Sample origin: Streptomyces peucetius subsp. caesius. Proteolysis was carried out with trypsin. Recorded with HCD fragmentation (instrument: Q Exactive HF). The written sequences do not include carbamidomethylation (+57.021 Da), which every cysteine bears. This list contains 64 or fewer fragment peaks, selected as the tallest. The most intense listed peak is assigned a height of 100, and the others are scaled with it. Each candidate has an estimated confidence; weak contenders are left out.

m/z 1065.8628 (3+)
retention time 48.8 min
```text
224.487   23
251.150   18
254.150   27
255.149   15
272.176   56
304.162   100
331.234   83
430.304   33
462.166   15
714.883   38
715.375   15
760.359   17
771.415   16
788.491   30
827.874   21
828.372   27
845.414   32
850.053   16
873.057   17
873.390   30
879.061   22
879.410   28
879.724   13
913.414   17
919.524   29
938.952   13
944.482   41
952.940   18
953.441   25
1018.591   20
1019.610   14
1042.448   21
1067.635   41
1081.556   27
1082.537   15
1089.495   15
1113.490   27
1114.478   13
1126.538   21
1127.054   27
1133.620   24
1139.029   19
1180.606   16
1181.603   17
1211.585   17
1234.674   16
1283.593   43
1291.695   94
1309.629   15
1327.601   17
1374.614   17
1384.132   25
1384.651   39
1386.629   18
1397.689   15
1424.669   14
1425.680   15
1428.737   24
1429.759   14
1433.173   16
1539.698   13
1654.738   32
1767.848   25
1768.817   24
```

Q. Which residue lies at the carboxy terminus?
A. Lysine, written K.

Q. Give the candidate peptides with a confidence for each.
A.
1. ALSMGADKAVHVEDDDLHGTDVMGTSLVLAK (confidence 0.99)

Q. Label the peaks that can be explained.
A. 331.234 is y3 +LAK, 430.304 is y4 +V, 788.491 is y8, 919.524 is y9 +M, 1018.591 is y10 +V, 1133.620 is y11 +D, 1234.674 is y12 +T, 1291.695 is y13 +G, 1428.737 is y14 +H, 714.883 is y14 2+, 771.415 is y15 2+ +L, 1126.538 is y21 2+, 1211.585 is y23 2+ +AV, 845.414 is b9, 944.482 is b10 +V, 1081.556 is b11 +H, 1180.606 is b12 +V, 1424.669 is b14 +ED, 1539.698 is b15 +D, 1654.738 is b16 +D, 827.874 is b16 2+, 1767.848 is b17 +L, 952.940 is b18 2+ +H, 1089.495 is b21 2+ +GTD, 1139.029 is b22 2+ +V, 1283.593 is b25 2+ +MGT, 1433.173 is b28 2+ +SLV, 254.150 is b3-H2O, 1374.614 is b27-H2O 2+, 251.150 is internal LH, 828.372 is b16 2+ iso1, 953.441 is b18 2+ iso1, 1181.603 is b12 iso1, 1425.680 is b14 iso1

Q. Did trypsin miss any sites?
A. 1 found, after K8.

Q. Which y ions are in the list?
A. y3, y4, y8, y9, y10, y11, y12, y13, y14, y15, y21 and y23.

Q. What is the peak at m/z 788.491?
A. m/z 788.491 is y8: the last 8 residues (GTSLVLAK), charge 1+.

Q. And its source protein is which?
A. Electron transfer flavoprotein subunit beta (OGH68_04230, A0ABY6I383), residues 76 to 106.